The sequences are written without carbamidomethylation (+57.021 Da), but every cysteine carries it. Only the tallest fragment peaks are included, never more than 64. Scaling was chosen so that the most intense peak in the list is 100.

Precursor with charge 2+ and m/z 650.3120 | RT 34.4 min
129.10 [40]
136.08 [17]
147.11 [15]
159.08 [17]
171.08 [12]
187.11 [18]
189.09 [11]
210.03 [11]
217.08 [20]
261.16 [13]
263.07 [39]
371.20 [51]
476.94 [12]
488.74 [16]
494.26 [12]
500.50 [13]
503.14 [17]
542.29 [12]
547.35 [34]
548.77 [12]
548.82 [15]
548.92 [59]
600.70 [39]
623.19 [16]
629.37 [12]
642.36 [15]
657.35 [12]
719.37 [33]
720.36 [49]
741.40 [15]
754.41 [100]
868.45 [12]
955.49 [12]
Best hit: TDTNNPGPEINK [very strong]
Modified residues: none
Bonds covered: 6 of 11
Protein: Probable helicase with zinc finger domain (Helz, Q6DFV5)
Species: Mus musculus
Measured neutral mass: 1298.609 Da
Residues whose order the peaks leave open: T1-D2, T3-N4, G7-I10
Identified fragments:
754.41,y7
129.10,y1-H2O
217.08,b2
147.11,y1
261.16,y2
494.26,int(PGPEI)
868.45,y8
657.35,y6
189.09,a2

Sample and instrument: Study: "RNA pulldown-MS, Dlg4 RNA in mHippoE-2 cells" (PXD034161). Species: Mus musculus. The sample: strain: mHippoE-2; material: hippocampal cell line lysate; extract: RNA pulldown, streptavidin-agarose, biotin elution. Peptides were produced with trypsin as the protease. Instrument used: Q Exactive HF.